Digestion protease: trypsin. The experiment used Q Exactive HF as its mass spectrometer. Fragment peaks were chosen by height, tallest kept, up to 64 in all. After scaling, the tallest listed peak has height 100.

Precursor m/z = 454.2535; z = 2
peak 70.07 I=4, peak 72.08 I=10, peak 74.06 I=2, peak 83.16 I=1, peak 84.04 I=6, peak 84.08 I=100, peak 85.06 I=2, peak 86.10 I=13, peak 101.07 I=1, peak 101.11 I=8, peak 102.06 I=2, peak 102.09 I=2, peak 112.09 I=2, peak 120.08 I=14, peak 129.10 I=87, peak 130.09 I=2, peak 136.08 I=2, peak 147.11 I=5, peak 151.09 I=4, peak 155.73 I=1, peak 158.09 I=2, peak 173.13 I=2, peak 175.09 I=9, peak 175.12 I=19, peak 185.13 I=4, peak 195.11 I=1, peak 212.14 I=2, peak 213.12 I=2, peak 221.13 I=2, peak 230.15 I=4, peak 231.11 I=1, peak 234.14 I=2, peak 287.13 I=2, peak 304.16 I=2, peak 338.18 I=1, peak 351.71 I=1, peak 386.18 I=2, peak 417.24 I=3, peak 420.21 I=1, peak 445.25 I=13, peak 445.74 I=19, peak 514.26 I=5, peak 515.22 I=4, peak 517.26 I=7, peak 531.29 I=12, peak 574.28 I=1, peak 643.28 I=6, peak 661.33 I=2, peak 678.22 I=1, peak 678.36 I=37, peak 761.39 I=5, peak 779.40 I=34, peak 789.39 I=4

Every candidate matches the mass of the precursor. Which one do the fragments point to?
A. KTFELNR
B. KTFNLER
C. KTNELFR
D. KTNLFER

B, which is KTFNLER. Matched b and y ions stand at 5 for A, 7 for B, 4 for C and 5 for D.

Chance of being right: 99%
Fragment ions:
175.12 y1 +R
304.16 y2 +E
417.24 y3 +L
531.29 y4 +N
678.36 y5 +F
779.40 y6 +T
230.15 b2 +KT
158.09 y1-NH3
287.13 y2-NH3
514.26 y4-NH3
661.33 y5-NH3
761.39 y6-H2O
212.14 b2-H2O
213.12 b2-NH3
101.11 a1
445.25 precursor-H2O^2
445.74 precursor-NH3^2
74.06 imm(T)
84.04 imm(E-H2O)
84.08 imm(K-NH3)
86.10 imm(L/I)
102.06 imm(E)
112.09 imm(R-NH3)
120.08 imm(F)